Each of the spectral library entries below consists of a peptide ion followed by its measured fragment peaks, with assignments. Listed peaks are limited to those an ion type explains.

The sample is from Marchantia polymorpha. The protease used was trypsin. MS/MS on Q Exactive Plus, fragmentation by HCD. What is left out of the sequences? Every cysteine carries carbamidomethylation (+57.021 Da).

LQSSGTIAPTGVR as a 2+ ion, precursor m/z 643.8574
101.07;83 <immonium Q>
175.12;121 <y1>
225.12;170 <b2-NH3>
242.15;552 <b2>
329.19;99 <b3>
529.31;276 <y5>
578.31;133 <y12-H2O^2+>
600.35;310 <y6>
713.43;171 <y7>
814.47;132 <y8>
871.51;160 <y9>
958.52;228 <y10>
1027.55;97 <y11-H2O>
1045.56;1000 <y11>
1156.60;65 <y12-NH3>
P(correct): 99%

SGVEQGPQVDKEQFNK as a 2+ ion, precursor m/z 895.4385
129.10;490 <y1-H2O>
147.11;172 <y1>
226.12;171 <b3-H2O>
229.12;134 <internal VE>
240.10;150 <internal EQ-H2O>
244.13;452 <b3>
258.11;193 <internal EQ>
261.15;511 <y2>
345.18;130 <a4>
373.17;346 <b4>
408.22;265 <y3>
412.18;123 <internal EQGP>
501.23;190 <b5>
536.28;141 <y4>
558.25;121 <b6>
616.81;188 <y10^2+>
645.33;421 <y11^2+>
665.33;192 <y5>
700.34;258 <y12-H2O^2+>
700.84;503 <y12-NH3^2+>
709.36;305 <y12^2+>
756.35;131 <b14-H2O^2+>
764.87;180 <y13-H2O^2+>
773.88;239 <y13^2+>
793.42;343 <y6>
823.42;157 <y14^2+>
882.43;255 <b9>
886.44;275 <prec-H2O^2+>
886.92;527 <prec-NH3^2+>
908.45;407 <y7>
1007.51;152 <y8>
1215.60;119 <y10-NH3>
1232.62;665 <y10>
1254.58;124 <b12>
1272.62;128 <y11-NH3>
1289.65;1000 <y11>
1382.65;200 <b13>
1400.67;163 <y12-NH3>
1529.71;171 <b14>
P(correct): 99%

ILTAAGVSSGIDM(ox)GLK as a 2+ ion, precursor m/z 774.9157
129.10;376 <y1-H2O>
147.11;206 <y1>
199.18;505 <a2>
227.17;519 <b2>
228.13;1000 <internal AGV>
310.21;217 <b3-H2O>
328.22;220 <b3>
357.21;320 <internal LTAA>
373.17;198 <internal SGID>
381.25;216 <b4-H2O>
464.25;219 <y4>
749.38;199 <y7>
836.42;277 <y8>
859.45;390 <y9-CH4SO>
923.45;919 <y9>
1015.54;342 <y11-CH4SO>
1079.54;781 <y11>
1150.57;959 <y12>
P(correct): 99%

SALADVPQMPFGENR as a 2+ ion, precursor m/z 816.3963
120.08;35 <immonium F>
159.08;56 <b2>
175.12;40 <y1>
185.13;34 <internal AL>
226.12;52 <internal PQ>
272.16;149 <b3>
289.16;39 <y2>
300.15;109 <internal LAD>
343.20;45 <b4>
357.16;30 <internal PQM>
440.21;99 <b5-H2O>
458.22;152 <b5>
529.30;35 <a6>
538.25;96 <y9^2+>
539.28;37 <b6-H2O>
557.29;61 <b6>
719.35;194 <y6>
850.39;70 <y7>
978.44;27 <y8>
1058.46;34 <y9-NH3>
1075.50;1000 <y9>
1174.57;76 <y10>
1289.60;101 <y11>
1360.63;40 <y12>
P(correct): 99%

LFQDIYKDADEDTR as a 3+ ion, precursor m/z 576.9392
101.07;129 <immonium Q>
120.08;1000 <immonium F>
136.08;321 <immonium Y>
175.12;210 <y1>
201.12;250 <internal DI-CO>
229.12;123 <internal DI>
233.16;746 <a2>
244.09;188 <internal QD>
261.16;149 <b2>
276.17;863 <y2>
475.22;137 <y8^2+>
520.23;168 <y4>
556.74;142 <y9^2+>
670.80;210 <y11^2+>
706.30;183 <y6>
725.83;200 <y12-H2O^2+>
726.32;311 <y12-NH3^2+>
734.83;221 <y12^2+>
808.36;356 <y13^2+>
821.32;367 <y7>
949.42;254 <y8>
1112.49;177 <y9>
P(correct): 99%